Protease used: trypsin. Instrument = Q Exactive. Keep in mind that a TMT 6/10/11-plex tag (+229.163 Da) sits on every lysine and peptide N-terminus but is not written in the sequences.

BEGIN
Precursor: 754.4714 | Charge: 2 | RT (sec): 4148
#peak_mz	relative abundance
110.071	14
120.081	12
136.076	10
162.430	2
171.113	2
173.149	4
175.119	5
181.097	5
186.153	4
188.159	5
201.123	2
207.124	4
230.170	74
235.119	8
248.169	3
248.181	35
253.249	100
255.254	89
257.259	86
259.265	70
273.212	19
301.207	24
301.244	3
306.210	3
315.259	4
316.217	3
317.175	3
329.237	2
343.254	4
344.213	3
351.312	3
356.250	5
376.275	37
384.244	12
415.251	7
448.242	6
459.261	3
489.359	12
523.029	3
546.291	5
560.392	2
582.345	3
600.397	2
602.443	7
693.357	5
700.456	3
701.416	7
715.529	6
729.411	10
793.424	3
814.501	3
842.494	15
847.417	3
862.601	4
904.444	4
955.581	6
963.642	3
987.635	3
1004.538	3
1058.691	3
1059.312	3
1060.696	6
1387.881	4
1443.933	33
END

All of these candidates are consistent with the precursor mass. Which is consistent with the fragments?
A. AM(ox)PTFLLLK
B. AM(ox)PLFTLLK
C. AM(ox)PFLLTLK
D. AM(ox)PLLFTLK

Option A.

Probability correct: 0.95
Ion assignments: 230.170 whole tag; 376.275 y1; 301.207 b1; 273.212 a1; 842.494 b6-64; 120.081 imm. F; 489.359 y2; 384.244 b2-64; 729.411 b5-64; 602.443 y3; 1060.696 y7; 955.581 b7-64; 448.242 b2; 715.529 y4; 862.601 y5; 963.642 y6; 582.345 b4-64